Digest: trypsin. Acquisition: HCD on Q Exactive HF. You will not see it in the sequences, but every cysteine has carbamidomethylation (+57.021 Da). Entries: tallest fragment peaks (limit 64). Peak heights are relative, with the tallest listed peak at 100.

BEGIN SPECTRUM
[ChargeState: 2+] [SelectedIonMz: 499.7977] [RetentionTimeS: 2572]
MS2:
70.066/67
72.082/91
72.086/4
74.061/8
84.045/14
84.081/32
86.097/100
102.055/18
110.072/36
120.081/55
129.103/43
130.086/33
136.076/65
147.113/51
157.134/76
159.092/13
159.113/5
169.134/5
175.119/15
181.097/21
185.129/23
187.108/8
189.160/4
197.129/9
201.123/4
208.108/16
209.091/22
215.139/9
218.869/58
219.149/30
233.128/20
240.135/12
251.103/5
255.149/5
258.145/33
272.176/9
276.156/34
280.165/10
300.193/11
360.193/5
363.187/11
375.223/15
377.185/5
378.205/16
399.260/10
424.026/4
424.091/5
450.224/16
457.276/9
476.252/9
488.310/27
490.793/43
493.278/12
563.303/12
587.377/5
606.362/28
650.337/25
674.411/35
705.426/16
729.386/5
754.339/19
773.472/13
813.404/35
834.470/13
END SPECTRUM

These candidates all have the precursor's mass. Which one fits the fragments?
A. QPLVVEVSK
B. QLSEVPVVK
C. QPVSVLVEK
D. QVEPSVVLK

(C)
b and y ions with a match: 2 for A, 1 for B, 7 for C and 1 for D.

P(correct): 0.99
Identified fragments: immonium L/I 86.097, immonium V 72.082, immonium P 70.066, y1 147.113, y1-H2O 129.103, precursor-H2O++ 490.793, y6 674.411, y2 276.156, y1-NH3 130.086, y2-H2O 258.145, immonium K-NH3 84.081, b6-H2O 606.362, y4 488.310, b2-NH3 209.091, immonium E 102.055, b7-H2O 705.426, b2-H2O 208.108, y3 375.223, immonium E-H2O 84.045, b8-H2O 834.470, y7 773.472, b5-H2O 493.278, internal SVL 300.193, internal VSVL 399.260, internal PV 197.129, internal VS 187.108, internal VS-CO 159.113, y5 587.377, internal PV-CO 169.134